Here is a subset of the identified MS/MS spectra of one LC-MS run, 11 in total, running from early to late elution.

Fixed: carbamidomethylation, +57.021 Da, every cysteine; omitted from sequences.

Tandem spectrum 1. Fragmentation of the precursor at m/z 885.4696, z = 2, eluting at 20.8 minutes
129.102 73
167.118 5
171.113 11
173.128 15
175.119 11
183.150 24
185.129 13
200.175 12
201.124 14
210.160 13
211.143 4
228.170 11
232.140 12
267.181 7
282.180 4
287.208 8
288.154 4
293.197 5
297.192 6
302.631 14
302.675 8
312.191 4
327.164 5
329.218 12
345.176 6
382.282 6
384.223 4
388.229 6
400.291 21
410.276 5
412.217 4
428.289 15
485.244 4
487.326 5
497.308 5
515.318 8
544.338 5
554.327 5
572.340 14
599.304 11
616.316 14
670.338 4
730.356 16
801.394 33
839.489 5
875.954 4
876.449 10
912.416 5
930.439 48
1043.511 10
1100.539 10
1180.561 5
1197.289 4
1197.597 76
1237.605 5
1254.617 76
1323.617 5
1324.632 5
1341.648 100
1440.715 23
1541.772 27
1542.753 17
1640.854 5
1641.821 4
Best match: KVTVSGPGIEANGGNGVGR as its M+1 isotope - 99%
Annotation: 171.113 is internal-GI, 173.128 is internal-VT-CO, 175.119 is y(1), 200.175 is a(2), 201.124 is internal-VT, 210.160 is b(2)-H2O, 211.143 is b(2)-NH3, 228.170 is b(2), 232.140 is y(2), 288.154 is internal-TVS, 312.191 is b(3)-NH3, 329.218 is b(3), 345.176 is internal-TVSG, 388.229 is y(4), 400.291 is a(4), 410.276 is b(4)-H2O, 428.289 is b(4), 485.244 is y(5)-NH3, 487.326 is a(5), 497.308 is b(5)-H2O, 515.318 is b(5), 554.327 is b(6)-H2O, 572.340 is b(6), 599.304 is y(13)²⁺, 616.316 is y(7), 730.356 is y(8), 801.394 is y(9), 839.489 is b(9), 875.954 is p-H2O²⁺, 876.449 is p-NH3²⁺, 930.439 is y(10), 1043.511 is y(11), 1100.539 is y(12), 1180.561 is y(13)-NH3, 1197.597 is y(13), 1254.617 is y(14), 1324.632 is y(15)-NH3, 1341.648 is y(15), 1440.715 is y(16), 1541.772 is y(17)

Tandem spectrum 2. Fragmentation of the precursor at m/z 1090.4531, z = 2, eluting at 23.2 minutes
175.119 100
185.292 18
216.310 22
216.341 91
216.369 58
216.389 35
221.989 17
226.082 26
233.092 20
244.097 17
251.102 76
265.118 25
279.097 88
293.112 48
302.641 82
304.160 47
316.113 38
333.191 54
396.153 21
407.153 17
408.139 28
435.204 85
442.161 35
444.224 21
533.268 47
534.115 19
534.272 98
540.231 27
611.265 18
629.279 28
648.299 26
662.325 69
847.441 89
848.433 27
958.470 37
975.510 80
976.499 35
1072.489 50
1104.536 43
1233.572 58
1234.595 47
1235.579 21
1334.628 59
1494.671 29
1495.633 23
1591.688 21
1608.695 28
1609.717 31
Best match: YDYENCTEEQGKQVMER as its M+1 isotope - 90%; or YDYEN[Deamidated]CTEEQGKQVMER - 5%
A deamidated peptide is hard to tell from a heavier isotope of the unmodified one.
Annotation, taking the likeliest candidate: 175.119 is y(1), 251.102 is a(2), 265.118 is internal-YE-CO, 279.097 is b(2), 293.112 is internal-YE, 304.160 is y(2), 407.153 is internal-YEN, 408.139 is internal-DYE, 435.204 is y(3), 442.161 is b(3), 534.272 is y(4), 662.325 is y(5), 847.441 is y(7), 958.470 is y(8)-NH3, 975.510 is y(8), 1104.536 is y(9), 1233.572 is y(10), 1334.628 is y(11), 1494.671 is y(12), 1591.688 is y(13)-NH3, 1608.695 is y(13)

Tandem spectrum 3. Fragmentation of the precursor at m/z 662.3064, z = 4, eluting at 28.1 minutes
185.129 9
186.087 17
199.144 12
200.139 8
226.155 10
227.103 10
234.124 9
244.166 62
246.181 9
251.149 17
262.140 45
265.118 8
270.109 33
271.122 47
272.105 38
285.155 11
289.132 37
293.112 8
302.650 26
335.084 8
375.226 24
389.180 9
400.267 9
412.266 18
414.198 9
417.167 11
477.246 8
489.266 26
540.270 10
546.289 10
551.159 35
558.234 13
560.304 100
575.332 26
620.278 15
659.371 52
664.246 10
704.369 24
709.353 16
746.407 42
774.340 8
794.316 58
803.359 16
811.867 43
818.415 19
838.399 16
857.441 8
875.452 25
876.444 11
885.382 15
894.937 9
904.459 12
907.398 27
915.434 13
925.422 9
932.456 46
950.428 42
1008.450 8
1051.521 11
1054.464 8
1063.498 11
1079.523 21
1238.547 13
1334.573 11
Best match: CKPGDFGPELHPETGM[Oxidation]ESVANIDK as its M+2 isotope - 99%
Annotation: 186.087 is internal-AN, 226.155 is internal-KP, 227.103 is internal-PE, 251.149 is internal-LH, 262.140 is y(2), 270.109 is internal-PGD, 271.122 is b(2)-H2O, 272.105 is b(2)-NH3, 285.155 is internal-VAN, 289.132 is b(2), 375.226 is y(3), 414.198 is internal-ANID, 477.246 is internal-PELH, 489.266 is y(4), 558.234 is b(5), 560.304 is y(5), 659.371 is y(6), 746.407 is y(7), 774.340 is b(14)-H2O²⁺, 803.359 is b(15)-NH3²⁺, 811.867 is b(15)²⁺, 857.441 is y(8)-H2O, 875.452 is y(8), 885.382 is b(16)²⁺, 1238.547 is b(11)

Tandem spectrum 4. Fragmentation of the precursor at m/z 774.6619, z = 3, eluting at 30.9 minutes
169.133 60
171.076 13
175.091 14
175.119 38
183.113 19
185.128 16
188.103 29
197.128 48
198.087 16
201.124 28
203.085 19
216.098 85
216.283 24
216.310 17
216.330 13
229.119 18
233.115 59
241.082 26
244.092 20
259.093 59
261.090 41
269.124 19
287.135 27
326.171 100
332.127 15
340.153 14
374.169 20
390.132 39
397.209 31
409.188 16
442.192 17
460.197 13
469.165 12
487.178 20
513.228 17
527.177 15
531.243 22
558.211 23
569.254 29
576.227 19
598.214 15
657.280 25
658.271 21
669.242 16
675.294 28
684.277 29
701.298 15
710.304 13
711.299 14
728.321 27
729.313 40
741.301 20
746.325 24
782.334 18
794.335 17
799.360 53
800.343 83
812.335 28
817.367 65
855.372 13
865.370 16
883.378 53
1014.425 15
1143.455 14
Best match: NTASSDVAAPVEAGDDGAAMEEVD as its M+1 isotope - 90%
Annotation: 188.103 is a(2), 198.087 is b(2)-H2O, 216.098 is b(2), 233.115 is y(2), 244.092 is internal-AGD, 269.124 is b(3)-H2O, 287.135 is b(3), 326.171 is internal-PVE, 332.127 is internal-AME, 374.169 is b(4), 390.132 is internal-MEE, 397.209 is internal-APVE, 558.211 is b(6)-H2O, 569.254 is internal-PVEAGD, 576.227 is b(6), 657.280 is b(7)-H2O, 658.271 is b(7)-NH3, 675.294 is b(7), 728.321 is b(8)-H2O, 729.313 is b(8)-NH3, 746.325 is b(8), 799.360 is b(9)-H2O, 800.343 is b(9)-NH3, 817.367 is b(9)

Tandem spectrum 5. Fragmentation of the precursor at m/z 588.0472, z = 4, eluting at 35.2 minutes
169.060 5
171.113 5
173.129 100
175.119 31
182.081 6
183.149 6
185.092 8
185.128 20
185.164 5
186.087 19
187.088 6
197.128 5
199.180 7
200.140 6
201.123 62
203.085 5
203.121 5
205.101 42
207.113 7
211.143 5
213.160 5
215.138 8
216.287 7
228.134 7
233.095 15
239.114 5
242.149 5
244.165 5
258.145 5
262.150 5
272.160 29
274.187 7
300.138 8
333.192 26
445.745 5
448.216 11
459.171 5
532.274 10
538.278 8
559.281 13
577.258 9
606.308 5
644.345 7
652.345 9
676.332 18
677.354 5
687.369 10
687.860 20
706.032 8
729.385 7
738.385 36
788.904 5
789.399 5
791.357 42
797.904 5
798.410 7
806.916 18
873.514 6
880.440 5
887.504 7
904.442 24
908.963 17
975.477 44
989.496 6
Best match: TMANLGFHTAGLNEMVETVRR as its M+2 isotope - 85%
Annotation: 175.119 is y(1), 205.101 is a(2), 233.095 is b(2), 242.149 is internal-AGL, 445.745 is y(7)²⁺, 538.278 is y(14)³⁺, 606.308 is y(16)³⁺, 652.345 is y(11)²⁺, 687.860 is y(12)²⁺, 729.385 is y(13)-H2O²⁺, 738.385 is y(13)²⁺, 797.904 is y(14)-H2O²⁺, 798.410 is y(14)-NH3²⁺, 806.916 is y(14)²⁺, 880.440 is y(15)²⁺, 908.963 is y(16)²⁺

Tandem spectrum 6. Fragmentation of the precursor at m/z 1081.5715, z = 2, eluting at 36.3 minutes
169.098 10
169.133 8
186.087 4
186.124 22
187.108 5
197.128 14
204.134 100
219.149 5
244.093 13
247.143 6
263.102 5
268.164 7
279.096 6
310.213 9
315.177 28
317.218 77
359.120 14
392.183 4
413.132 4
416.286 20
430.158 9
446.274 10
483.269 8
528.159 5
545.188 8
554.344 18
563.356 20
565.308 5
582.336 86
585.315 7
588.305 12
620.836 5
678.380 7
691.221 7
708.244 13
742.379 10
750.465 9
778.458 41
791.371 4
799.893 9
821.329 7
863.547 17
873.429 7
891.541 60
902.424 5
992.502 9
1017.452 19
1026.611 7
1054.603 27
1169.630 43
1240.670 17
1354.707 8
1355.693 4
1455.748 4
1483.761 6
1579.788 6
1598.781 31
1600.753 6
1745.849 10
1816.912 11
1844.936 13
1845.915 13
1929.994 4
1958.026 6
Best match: TGRPAVPVIYDANEDFVIGK as its M+1 isotope - 99%
Annotation: 169.098 is internal-PA, 169.133 is internal-VP-CO, 186.087 is internal-AN, 186.124 is y(2)-H2O, 187.108 is y(2)-NH3, 197.128 is internal-VP, 204.134 is y(2), 219.149 is internal-FV-CO, 244.093 is internal-NE, 247.143 is internal-FV, 263.102 is internal-DF, 268.164 is internal-PAV, 279.096 is internal-YD, 310.213 is internal-PVI, 315.177 is b(3), 317.218 is y(3), 359.120 is internal-NED, 392.183 is internal-IYD, 416.286 is y(4), 430.158 is internal-DANE, 483.269 is b(5), 554.344 is a(6), 563.356 is y(5), 565.308 is b(6)-NH3, 582.336 is b(6), 585.315 is b(11)²⁺, 588.305 is internal-PVIYD, 620.836 is b(12)²⁺, 678.380 is y(6), 742.379 is b(14)²⁺, 750.465 is a(8), 778.458 is b(8), 799.893 is b(15)²⁺, 863.547 is a(9), 873.429 is b(16)²⁺, 891.541 is b(9), 992.502 is y(9), 1026.611 is a(10), 1054.603 is b(10), 1169.630 is b(11), 1240.670 is b(12), 1354.707 is b(13), 1483.761 is b(14), 1579.788 is y(14), 1598.781 is b(15), 1745.849 is b(16), 1816.912 is a(17), 1844.936 is b(17)

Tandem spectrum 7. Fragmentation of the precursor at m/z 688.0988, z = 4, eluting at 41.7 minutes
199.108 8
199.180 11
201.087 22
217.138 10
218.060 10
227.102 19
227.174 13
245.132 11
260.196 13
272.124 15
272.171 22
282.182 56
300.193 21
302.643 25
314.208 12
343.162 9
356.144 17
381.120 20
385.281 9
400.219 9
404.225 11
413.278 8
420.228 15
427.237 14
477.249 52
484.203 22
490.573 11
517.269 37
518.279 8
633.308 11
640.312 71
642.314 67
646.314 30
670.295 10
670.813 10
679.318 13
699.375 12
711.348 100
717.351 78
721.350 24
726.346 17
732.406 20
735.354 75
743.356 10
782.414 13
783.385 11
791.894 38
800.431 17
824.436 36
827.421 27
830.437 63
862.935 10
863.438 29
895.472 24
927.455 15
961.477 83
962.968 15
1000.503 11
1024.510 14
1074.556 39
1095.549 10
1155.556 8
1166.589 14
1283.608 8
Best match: GRDKELTPEEQWIAAEAIAYGCIK as its M+1 isotope - 99%
Annotation: 199.108 is internal-TP, 201.087 is internal-AE, 218.060 is internal-GC, 227.102 is internal-PE, 260.196 is y(2), 272.124 is internal-AAE, 343.162 is internal-AAEA, 356.144 is internal-PEE, 381.120 is internal-YGC, 420.228 is y(3), 477.249 is y(4), 484.203 is internal-PEEQ, 490.573 is b(12)³⁺, 633.308 is b(11)-H2O²⁺, 640.312 is y(5), 642.314 is b(11)²⁺, 699.375 is b(6), 711.348 is y(6), 726.346 is b(12)-H2O²⁺, 735.354 is b(12)²⁺, 782.414 is b(7)-H2O, 791.894 is b(13)²⁺, 800.431 is b(7), 824.436 is y(7), 827.421 is b(14)²⁺, 862.935 is b(15)²⁺, 863.438 is b(15)²⁺+i, 895.472 is y(8), 927.455 is b(16)²⁺, 962.968 is b(17)²⁺, 1024.510 is y(9), 1095.549 is y(10), 1155.556 is b(10), 1166.589 is y(11), 1283.608 is b(11)

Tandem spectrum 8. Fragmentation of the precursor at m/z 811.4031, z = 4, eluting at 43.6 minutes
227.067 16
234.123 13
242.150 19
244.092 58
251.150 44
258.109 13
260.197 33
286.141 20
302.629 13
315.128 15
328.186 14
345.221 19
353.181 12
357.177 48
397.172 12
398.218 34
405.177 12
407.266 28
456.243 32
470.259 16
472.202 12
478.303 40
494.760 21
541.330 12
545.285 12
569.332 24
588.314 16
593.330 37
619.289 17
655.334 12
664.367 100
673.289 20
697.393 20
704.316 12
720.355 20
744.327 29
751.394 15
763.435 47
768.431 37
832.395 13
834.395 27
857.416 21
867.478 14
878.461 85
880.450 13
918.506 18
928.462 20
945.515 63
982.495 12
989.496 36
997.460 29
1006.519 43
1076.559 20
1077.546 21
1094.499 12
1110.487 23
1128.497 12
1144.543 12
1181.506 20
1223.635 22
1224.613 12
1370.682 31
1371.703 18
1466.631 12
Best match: VLDQLQAVDAGDESQGHITNAAQDVADAFLK as its M+3 isotope - 85%; or VLDQLQAVDAGDESQ[Deamidated]GHITNAAQDVADAFLK as its M+2 isotope - 5%
A deamidated peptide is hard to tell from a heavier isotope of the unmodified one.
Annotation, taking the likeliest candidate: 242.150 is internal-QL, 244.092 is internal-DQ, 251.150 is internal-HI, 258.109 is internal-ADA, 260.197 is y(2), 286.141 is internal-AVD, 315.128 is internal-AQD, 328.186 is b(3), 357.177 is internal-LDQ, 405.177 is internal-ADAF, 407.266 is y(3), 456.243 is b(4), 470.259 is internal-LDQL, 478.303 is y(4), 494.760 is y(9)-H2O²⁺, 569.332 is b(5), 593.330 is y(5), 664.367 is y(6), 697.393 is b(6), 751.394 is b(7)-NH3, 763.435 is y(7), 768.431 is b(7), 867.478 is b(8), 878.461 is y(8), 989.496 is b(19)²⁺, 1006.519 is y(9), 1077.546 is y(10)

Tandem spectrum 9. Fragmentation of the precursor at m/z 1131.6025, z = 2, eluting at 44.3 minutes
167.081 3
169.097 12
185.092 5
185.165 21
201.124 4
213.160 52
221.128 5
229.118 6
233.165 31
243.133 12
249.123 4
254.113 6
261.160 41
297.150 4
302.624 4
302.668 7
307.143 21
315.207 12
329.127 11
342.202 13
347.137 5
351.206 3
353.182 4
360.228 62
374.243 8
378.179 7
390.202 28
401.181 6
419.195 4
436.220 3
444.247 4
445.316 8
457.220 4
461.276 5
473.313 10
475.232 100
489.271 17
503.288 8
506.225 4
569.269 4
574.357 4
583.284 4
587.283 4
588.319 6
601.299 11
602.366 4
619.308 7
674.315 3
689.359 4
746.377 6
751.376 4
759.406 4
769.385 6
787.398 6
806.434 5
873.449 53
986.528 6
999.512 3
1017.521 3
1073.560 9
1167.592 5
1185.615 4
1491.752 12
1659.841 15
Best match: VIFLEPAPSSFSLPSTIPACK as its M+1 isotope - 99%
Annotation: 167.081 is internal-PS-H2O, 169.097 is internal-PA, 185.092 is internal-PS, 185.165 is a(2), 201.124 is internal-SL, 213.160 is b(2), 233.165 is internal-IF-CO, 243.133 is internal-LE, 261.160 is internal-IF, 307.143 is y(2), 329.127 is internal-PAC, 353.182 is internal-PAPS, 360.228 is b(3), 374.243 is internal-IFL, 378.179 is y(3), 390.202 is internal-FLE, 419.195 is internal-PSSF, 445.316 is a(4), 457.220 is y(4)-H2O, 473.313 is b(4), 475.232 is y(4), 503.288 is internal-IFLE, 506.225 is internal-PSSFS, 587.283 is internal-PAPSSF, 588.319 is y(5), 619.308 is internal-PSSFSL, 689.359 is y(6), 746.377 is y(14)²⁺, 873.449 is y(8), 986.528 is y(9), 1073.560 is y(10), 1491.752 is y(14), 1659.841 is y(16)

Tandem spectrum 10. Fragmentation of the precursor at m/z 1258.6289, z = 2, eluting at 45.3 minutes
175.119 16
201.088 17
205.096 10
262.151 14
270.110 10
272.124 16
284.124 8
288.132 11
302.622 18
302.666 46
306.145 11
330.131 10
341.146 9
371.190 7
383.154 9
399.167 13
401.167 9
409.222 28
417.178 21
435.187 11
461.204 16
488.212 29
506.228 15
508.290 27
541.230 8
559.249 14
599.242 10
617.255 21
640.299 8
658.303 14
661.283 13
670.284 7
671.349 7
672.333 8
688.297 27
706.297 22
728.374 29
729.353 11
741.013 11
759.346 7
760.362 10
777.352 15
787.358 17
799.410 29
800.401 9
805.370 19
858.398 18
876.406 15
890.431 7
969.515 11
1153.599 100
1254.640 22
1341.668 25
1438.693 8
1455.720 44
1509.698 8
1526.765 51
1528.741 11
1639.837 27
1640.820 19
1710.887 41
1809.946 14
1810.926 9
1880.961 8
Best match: FGTEAEAVALANSTPSGLAGYVFSR as its M+1 isotope - 99%
Annotation: 175.119 is y(1), 201.088 is internal-EA, 205.096 is b(2), 262.151 is y(2), 272.124 is internal-AEA, 288.132 is b(3)-H2O, 306.145 is b(3), 330.131 is internal-EAE, 371.190 is internal-AEAV, 401.167 is internal-EAEA, 409.222 is y(3), 417.178 is b(4)-H2O, 435.187 is b(4), 488.212 is b(5)-H2O, 506.228 is b(5), 508.290 is y(4), 617.255 is b(6)-H2O, 671.349 is y(5), 688.297 is b(7)-H2O, 706.297 is b(7), 728.374 is y(6), 787.358 is b(8)-H2O, 799.410 is y(7), 805.370 is b(8), 858.398 is b(9)-H2O, 876.406 is b(9), 969.515 is y(9), 1153.599 is y(11), 1254.640 is y(12), 1341.668 is y(13), 1438.693 is y(14)-NH3, 1455.720 is y(14), 1526.765 is y(15), 1528.741 is b(16)-H2O, 1639.837 is y(16), 1710.887 is y(17), 1809.946 is y(18), 1880.961 is y(19)

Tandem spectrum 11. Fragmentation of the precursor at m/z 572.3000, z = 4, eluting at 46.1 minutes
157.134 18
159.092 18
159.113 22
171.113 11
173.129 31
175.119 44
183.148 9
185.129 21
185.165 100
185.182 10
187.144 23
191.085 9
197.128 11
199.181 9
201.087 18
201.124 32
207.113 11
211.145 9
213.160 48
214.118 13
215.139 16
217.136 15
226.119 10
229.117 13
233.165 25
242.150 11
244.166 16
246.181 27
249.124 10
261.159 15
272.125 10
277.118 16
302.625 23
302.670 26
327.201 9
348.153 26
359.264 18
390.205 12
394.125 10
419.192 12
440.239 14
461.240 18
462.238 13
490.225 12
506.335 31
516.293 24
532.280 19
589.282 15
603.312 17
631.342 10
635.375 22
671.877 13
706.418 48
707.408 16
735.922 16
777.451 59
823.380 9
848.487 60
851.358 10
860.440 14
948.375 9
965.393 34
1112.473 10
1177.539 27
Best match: VLNKQNSYDDFIAAAEFLVK as its M+1 isotope - 98%
Annotation: 185.165 is a(2), 213.160 is b(2), 214.118 is internal-AAA, 246.181 is y(2), 272.125 is internal-AAE, 327.201 is b(3), 348.153 is internal-AEF, 359.264 is y(3), 390.205 is internal-EFL, 394.125 is internal-YDD, 419.192 is internal-AAEF, 461.240 is internal-AEFL, 506.335 is y(4), 589.282 is b(10)²⁺, 635.375 is y(5), 706.418 is y(6), 777.451 is y(7), 848.487 is y(8), 1177.539 is b(10)

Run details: Sample from Echinococcus multilocularis. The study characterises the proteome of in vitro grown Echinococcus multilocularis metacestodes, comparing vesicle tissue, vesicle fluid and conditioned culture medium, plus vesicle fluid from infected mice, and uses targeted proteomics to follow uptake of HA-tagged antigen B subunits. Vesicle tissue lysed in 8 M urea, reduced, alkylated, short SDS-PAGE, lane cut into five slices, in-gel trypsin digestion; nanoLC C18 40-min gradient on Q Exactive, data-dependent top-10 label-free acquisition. Sample details: material: metacestode vesicle tissue; method: nanoLC C18, Q Exactive, data-dependent label-free. The digest was prepared with trypsin. Fragmentation was done with HCD.